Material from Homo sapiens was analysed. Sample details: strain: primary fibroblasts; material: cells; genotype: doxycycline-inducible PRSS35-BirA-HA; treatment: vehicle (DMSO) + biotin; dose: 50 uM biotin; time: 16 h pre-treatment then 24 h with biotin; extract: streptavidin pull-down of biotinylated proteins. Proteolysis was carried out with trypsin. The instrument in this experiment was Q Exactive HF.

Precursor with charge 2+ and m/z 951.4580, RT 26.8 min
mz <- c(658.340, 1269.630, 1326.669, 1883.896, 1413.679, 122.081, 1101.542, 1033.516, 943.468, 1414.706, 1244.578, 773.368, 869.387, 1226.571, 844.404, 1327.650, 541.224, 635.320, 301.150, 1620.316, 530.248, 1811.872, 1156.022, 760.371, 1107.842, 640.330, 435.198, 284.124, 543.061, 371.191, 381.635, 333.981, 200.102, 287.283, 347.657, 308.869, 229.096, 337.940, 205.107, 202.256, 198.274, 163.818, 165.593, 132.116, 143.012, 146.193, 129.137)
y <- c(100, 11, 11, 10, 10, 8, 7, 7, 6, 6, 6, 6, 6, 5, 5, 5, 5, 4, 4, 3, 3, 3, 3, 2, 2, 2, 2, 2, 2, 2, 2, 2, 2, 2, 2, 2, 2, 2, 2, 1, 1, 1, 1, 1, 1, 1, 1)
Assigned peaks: {"b2": 200.10, "b3-NH3": 284.12, "b3": 301.15, "y13^2": 635.32, "y6-H2O": 640.33, "y6": 658.34, "y7": 773.37, "y8": 844.40, "y9": 943.47, "y11": 1101.54, "b14-H2O": 1226.57, "b14": 1244.58, "y13": 1269.63, "y15": 1413.68}
Assignment: QATSTSGPASAVADPPSTEK (high, 99%)
Elemental formula: C78H128N22O33
Theoretical neutral mass: 1900.9014 Da
Mass error: +0.0 ppm
Intensity explained: 62%
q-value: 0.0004
Source protein: Serine/Arginine-related protein 53 (RSRC1, Q96IZ7)
Observed mass: 1900.901 Da
Order not fixed by the main ion series: Q1-A2, S4-T5, S6-G7, P8-A9, S10-A11, P15-K20